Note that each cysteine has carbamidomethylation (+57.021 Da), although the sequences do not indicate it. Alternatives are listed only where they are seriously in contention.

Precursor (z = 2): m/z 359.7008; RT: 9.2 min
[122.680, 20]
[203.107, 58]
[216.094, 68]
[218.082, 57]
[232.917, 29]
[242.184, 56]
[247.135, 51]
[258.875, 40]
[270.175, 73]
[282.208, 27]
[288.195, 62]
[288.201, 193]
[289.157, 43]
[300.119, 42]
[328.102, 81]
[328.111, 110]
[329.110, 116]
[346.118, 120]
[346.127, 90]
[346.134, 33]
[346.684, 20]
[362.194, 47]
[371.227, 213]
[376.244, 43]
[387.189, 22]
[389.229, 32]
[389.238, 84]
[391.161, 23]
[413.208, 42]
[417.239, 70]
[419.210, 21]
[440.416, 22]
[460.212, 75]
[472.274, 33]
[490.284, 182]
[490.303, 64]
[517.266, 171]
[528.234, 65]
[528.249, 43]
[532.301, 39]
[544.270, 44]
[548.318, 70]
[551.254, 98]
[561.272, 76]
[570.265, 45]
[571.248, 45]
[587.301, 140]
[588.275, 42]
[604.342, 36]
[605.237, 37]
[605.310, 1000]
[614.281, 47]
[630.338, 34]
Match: LDSLLSA
Conf.: likely, 80%
Observed mass: 717.387 Da
Fragment ions:
  472.274 y5-H2O
  490.284 y5
  587.301 y6-H2O
  605.310 y6

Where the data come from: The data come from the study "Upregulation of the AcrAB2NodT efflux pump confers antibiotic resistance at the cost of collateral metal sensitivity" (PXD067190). Material from Caulobacter vibrioides was analysed. Sample details: material: whole cells (total protein fraction). Proteins were subjected to digestion with trypsin. Measurements were performed with timsTOF Pro as the instrument.